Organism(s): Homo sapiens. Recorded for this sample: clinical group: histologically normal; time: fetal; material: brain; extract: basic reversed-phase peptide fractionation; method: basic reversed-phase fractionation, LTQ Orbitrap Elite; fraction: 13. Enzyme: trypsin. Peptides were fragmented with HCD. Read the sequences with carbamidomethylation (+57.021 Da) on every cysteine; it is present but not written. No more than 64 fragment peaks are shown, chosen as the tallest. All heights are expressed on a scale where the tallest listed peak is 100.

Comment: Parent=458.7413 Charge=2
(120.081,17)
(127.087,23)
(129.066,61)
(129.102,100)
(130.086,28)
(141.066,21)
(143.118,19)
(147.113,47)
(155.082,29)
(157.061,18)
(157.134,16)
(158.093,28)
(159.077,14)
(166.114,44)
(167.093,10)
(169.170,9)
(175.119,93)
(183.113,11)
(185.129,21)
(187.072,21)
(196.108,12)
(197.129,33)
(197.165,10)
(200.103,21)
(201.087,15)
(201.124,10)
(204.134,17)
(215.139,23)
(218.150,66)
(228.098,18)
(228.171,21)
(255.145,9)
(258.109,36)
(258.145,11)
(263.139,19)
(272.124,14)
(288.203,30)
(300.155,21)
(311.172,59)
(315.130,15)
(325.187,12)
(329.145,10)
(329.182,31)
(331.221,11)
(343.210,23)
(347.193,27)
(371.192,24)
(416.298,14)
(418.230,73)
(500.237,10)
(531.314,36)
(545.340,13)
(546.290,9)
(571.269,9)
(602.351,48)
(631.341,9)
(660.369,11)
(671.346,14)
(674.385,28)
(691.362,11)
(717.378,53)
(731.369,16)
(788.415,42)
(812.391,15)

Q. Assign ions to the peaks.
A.
mz,ion
147.113,y1 +K
218.150,y2 +A
347.193,y3 +Q(+0.98)
418.230,y4 +A
531.314,y5 +I
602.351,y6 +A
717.378,y7 +D
788.415,y8 +A
129.066,b2 +GA
200.103,b3 +A
315.130,b4 +D
129.102,y1-H2O
130.086,y1-NH3
201.124,y2-NH3
329.182,y3-H2O
258.109,internal-AAD
272.124,internal-AQ(+0.98)A
300.155,internal-DAI
329.145,internal-AADA
371.192,internal-ADAI

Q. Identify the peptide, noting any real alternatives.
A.
1) GAADAIAQ(+0.98)AK, 0.99

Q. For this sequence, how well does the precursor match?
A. The expected m/z is 458.7404, making the error +2.1 ppm.

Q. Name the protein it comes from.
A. Dihydropyrimidinase-related protein 4 (DPYSL4, O14531), residues 259 to 268.

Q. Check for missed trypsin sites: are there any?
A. No site was missed.

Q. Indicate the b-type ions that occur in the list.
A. b2, b3 and b4.